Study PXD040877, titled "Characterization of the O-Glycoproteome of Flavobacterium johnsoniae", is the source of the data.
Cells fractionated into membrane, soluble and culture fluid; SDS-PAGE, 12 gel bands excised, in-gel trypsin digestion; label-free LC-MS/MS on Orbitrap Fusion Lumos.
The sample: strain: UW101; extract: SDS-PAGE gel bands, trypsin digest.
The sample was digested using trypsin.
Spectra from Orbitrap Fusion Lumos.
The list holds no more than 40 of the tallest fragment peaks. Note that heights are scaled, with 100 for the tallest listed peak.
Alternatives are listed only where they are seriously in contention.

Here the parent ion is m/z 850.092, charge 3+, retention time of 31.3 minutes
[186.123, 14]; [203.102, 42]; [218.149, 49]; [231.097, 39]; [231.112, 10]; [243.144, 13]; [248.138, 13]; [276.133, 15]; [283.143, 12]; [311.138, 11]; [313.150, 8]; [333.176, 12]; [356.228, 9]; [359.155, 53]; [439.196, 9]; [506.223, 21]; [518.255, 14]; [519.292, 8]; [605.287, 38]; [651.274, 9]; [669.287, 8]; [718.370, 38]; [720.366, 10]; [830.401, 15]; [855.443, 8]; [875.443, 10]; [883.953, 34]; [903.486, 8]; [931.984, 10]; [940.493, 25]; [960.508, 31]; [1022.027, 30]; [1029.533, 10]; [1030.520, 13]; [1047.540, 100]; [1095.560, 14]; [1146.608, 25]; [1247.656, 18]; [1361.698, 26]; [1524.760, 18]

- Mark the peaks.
  218.149 [y2]; 333.176 [y3]; 518.255 [y5]; 605.287 [y6]; 718.370 [y7]; 903.486 [y8]; 960.508 [y9]; 1047.540 [y10]; 1146.608 [y11]; 1247.656 [y12]; 1361.698 [y13]; 1524.760 [y14]; 855.443 [y16^2]; 883.953 [y17^2]; 940.493 [y18^2]; 1022.027 [y19^2]; 1095.560 [y20^2]; 231.097 [b2]; 359.155 [b3]; 506.223 [b4]; 669.287 [b5]; 1029.533 [y10-H2O]; 1030.520 [y10-NH3]; 875.443 [y17-NH3^2]; 931.984 [y18-NH3^2]; 651.274 [b5-H2O]; 203.102 [a2]; 186.123 [internal-GK]; 243.144 [internal-GK(cam)]; 248.138 [internal-QF-CO]; 276.133 [internal-QF]; 283.143 [internal-FY-CO]; 311.138 [internal-FY]; 356.228 [internal-GK(cam)L]; 439.196 [internal-QFY]

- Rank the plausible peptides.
  TEQFYLGGKYNTVSGK(cam)LSNADAK
Probability: 90%

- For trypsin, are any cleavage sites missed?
  The peptide has 1, after K9.

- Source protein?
  Porin (Fjoh_1779, A5FJ03), residues 397 to 419.

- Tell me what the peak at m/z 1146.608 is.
  The identity of the m/z 1146.608 peak is y11: the last 11 residues (VSGKLSNADAK), charge 1+.